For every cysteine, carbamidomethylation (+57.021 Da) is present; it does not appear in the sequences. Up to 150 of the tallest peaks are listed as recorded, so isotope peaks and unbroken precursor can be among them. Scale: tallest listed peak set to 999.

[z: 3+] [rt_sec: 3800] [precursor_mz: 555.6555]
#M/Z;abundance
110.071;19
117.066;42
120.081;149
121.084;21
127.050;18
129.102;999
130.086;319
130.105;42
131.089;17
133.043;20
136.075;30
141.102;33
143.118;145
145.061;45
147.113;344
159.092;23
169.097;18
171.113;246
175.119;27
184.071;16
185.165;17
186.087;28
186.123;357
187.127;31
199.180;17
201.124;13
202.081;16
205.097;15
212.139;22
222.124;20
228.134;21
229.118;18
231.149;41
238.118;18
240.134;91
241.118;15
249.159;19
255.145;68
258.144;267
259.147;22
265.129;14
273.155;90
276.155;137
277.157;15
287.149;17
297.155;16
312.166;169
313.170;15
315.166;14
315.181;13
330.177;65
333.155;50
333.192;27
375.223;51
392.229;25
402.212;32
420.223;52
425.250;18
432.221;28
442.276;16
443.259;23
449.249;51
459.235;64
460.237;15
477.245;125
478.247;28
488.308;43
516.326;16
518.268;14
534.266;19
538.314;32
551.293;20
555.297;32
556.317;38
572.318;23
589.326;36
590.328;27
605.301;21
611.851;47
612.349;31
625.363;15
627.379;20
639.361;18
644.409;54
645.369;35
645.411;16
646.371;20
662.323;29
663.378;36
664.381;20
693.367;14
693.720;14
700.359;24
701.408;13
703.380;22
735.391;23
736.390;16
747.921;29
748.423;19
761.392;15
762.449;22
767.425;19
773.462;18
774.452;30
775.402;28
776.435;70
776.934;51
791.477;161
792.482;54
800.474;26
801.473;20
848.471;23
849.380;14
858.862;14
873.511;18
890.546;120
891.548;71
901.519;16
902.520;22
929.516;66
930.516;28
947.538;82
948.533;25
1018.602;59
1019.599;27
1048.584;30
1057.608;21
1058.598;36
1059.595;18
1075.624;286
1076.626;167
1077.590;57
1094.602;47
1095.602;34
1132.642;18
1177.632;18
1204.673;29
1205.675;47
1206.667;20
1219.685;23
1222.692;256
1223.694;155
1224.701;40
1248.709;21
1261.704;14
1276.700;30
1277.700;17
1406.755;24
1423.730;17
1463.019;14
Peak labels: 147.113 y1, 276.155 y2, 375.223 y3, 488.308 y4, 644.409 y5, 791.477 y6, 890.546 y7, 1018.602 y8, 1075.624 y9, 538.314 y9^2, 1222.692 y10, 611.851 y10^2, 747.921 y13^2, 776.435 y14^2, 171.113 b2, 258.144 b3, 315.166 b4, 443.259 b5, 775.402 b8, 589.326 b11^2, 129.102 y1-H2O, 130.086 y1-NH3, 627.379 y5-NH3, 773.462 y6-H2O, 774.452 y6-NH3, 873.511 y7-NH3, 1057.608 y9-H2O, 1058.598 y9-NH3, 1204.673 y10-H2O, 1205.675 y10-NH3, 767.425 y14-H2O^2, 240.134 b3-H2O, 297.155 b4-H2O, 425.250 b5-H2O, 572.318 b6-H2O, 143.118 a2, 117.066 GS-CO internal, 127.050 GS-H2O internal, 145.061 GS internal, 184.071 GSG-H2O internal, 186.087 GQ internal, 186.123 GK internal, 201.124 VE-CO internal, 202.081 GSG internal, 205.097 FG internal, 228.134 QV internal, 229.118 VE internal, 255.145 SGK-H2O internal, 273.155 SGK internal, 330.177 GSGK internal, 333.155 FGQ internal, 333.192 GKF internal, 420.223 SGKF internal, 432.221 FGQV internal, 516.326 VFRL internal, 120.081 immonium F, 121.084 immonium F iso1, 130.105 y1-H2O iso1, 131.089 y1-NH3 iso1, 187.127 GK internal iso1, 259.147 b3 iso1, 277.157 y2 iso1, 612.349 y10^2 iso1, 645.411 y5 iso1, 748.423 y13^2 iso1, 776.934 y14^2 iso1, 792.482 y6 iso1, 891.548 y7 iso1, 1019.599 y8 iso1, 1059.595 y9-NH3 iso1, 1076.626 y9 iso1, 1206.667 y10-NH3 iso1, 1223.694 y10 iso1, 1224.701 y10 iso2
Plausible peptides: {"LGSGKFGQVFRLVEK": "almost certain"}
Modifications: none
Chemical formula: C77H125N21O20
Precursor mass error: +2.2 ppm
Source protein: Myosin light chain kinase, smooth muscle (MYLK, Q15746)
Residues: 1470-1484
Protein's organism: Homo sapiens

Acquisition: Species of origin: Homo sapiens. Recorded for this sample: clinical group: histologically normal; time: adult; material: rectum; extract: basic reversed-phase peptide fractionation; method: basic reversed-phase fractionation, LTQ Orbitrap Elite; fraction: 04. Proteolysis was carried out with trypsin. Fragmentation by HCD.